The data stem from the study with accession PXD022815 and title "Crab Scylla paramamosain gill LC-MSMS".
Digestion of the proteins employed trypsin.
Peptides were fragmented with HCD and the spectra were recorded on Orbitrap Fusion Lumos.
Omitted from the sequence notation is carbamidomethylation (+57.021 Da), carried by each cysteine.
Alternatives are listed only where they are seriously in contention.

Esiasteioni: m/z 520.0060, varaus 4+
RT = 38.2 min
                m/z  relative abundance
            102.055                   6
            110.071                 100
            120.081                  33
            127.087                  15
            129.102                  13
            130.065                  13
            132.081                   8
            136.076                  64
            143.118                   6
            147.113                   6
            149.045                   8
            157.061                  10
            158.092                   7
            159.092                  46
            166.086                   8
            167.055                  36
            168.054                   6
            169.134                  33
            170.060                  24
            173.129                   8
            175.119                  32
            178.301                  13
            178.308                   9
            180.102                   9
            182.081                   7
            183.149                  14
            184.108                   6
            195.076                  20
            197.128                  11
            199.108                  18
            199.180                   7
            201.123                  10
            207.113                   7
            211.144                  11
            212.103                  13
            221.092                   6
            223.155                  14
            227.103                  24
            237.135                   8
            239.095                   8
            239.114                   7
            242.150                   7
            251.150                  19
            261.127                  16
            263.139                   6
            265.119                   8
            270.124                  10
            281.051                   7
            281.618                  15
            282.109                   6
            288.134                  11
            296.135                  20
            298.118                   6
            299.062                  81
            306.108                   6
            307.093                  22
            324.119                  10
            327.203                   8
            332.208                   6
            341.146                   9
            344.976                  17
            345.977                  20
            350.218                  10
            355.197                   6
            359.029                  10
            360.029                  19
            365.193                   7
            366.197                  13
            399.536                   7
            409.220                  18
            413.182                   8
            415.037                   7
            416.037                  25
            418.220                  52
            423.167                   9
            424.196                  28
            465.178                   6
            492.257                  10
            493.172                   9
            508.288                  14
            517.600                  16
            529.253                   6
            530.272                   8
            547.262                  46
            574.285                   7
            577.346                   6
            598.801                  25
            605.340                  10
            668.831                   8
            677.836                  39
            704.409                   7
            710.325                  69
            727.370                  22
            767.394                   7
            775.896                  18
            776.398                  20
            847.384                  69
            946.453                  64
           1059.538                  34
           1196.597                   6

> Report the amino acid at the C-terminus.
Arginine (R)

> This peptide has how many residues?
The peptide has 17 residues.

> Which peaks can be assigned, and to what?
175.119 is y1+ | 418.220 is y3+ | 547.262 is y4+ | 710.325 is y5+ | 847.384 is y6+ | 424.196 is y6++ | 946.453 is y7+ | 1059.538 is y8+ | 530.272 is y8++ | 1196.597 is y9+ | 598.801 is y9++ | 399.536 is y9+++ | 677.836 is y11++ | 727.370 is y12++ | 775.896 is y13++ | 517.600 is y13+++ | 212.103 is b2+ | 341.146 is b3+ | 158.092 is y1-NH3+ | 529.253 is y4-H2O+ | 668.831 is y11-H2O++ | 195.076 is b2-NH3+ | 324.119 is b3-NH3+ | 184.108 is a2+ | 169.134 is int PV-CO | 197.128 is int PV | 199.108 is int PE-CO | 223.155 is int HL-CO | 227.103 is int PE | 237.135 is int VH | 239.114 is int TH | 251.150 is int HL | 296.135 is int GTH | 350.218 is int HLV | 355.197 is int PVGT | 409.220 is int GTHL | 413.182 is int PEW | 492.257 is int PVGTH | 605.340 is int PVGTHL | 102.055 is E immonium | 110.071 is H immonium | 136.076 is Y immonium | 159.092 is W immonium | 776.398 is y13++ 13C

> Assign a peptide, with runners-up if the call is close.
NPEWPVGTHLVHYEGWR
Chance of being right: 0.99